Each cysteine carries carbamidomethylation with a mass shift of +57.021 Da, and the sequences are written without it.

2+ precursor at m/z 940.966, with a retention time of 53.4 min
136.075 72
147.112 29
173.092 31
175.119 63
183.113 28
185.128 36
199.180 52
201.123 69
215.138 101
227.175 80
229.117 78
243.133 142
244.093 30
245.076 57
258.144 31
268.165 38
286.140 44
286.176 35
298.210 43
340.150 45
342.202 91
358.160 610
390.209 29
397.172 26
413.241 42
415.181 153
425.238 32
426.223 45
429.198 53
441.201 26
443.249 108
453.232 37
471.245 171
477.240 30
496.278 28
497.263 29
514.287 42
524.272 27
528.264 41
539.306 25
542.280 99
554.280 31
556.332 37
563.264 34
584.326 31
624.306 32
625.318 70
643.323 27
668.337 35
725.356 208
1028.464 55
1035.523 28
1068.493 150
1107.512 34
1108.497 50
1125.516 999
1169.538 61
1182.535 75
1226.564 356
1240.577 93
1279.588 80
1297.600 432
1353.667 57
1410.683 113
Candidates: none found
Neutral mass: 1879.917 Da

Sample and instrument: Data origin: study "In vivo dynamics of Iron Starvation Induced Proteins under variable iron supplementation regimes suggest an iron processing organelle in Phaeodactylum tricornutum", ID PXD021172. Species of origin: Phaeodactylum tricornutum. The sample: material: cells. Protein digestion was performed with trypsin. Mass spectrometer: Q Exactive Plus.